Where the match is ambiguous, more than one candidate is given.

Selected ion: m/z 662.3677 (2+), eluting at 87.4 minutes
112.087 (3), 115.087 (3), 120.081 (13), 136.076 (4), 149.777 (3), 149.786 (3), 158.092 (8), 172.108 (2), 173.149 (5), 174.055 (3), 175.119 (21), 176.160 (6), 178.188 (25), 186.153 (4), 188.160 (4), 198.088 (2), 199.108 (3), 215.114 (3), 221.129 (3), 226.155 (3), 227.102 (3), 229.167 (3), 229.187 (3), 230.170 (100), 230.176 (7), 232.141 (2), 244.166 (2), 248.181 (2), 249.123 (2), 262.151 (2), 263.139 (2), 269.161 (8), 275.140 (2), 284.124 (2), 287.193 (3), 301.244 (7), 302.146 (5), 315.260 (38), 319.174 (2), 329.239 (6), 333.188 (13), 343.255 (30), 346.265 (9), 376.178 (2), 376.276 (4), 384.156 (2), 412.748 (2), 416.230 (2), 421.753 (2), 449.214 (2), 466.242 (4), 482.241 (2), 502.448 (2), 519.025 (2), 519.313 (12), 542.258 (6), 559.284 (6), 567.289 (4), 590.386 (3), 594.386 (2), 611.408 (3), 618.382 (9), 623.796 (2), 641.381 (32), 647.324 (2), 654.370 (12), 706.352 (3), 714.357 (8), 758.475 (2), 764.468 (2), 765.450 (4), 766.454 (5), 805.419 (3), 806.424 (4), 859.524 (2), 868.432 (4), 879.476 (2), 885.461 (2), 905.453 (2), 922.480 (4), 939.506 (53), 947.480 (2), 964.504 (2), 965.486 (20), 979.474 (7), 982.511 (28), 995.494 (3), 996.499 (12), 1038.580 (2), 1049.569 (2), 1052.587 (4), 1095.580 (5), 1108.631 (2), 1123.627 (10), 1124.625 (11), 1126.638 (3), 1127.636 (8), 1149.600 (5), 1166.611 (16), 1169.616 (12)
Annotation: 175.119 is y1, 333.188 is y3, 559.284 is y5, 706.352 is y6, 805.419 is y7, 995.494 is y8, 329.239 is b1, 519.313 is b2, 618.382 is b3, 765.450 is b4, 158.092 is y1-NH3, 542.258 is y5-NH3, 301.244 is a1, 590.386 is a3, 112.087 is imm R-NH3, 120.081 is imm F, 230.170 is whole tag
Peptide: (+229.16)-VW(+3.99)VFPEGTR - probable, 90%
Modifications: a TMT 6/10/11-plex tag on the N-terminus and oxidation to kynurenine on W2 | Intensity explained: 30% | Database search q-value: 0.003 | Species: Homo sapiens

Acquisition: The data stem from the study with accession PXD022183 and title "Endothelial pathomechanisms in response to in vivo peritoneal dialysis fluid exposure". The sample comes from Homo sapiens. The enzyme used for digestion was trypsin. Instrument: Q Exactive; fragmentation: HCD.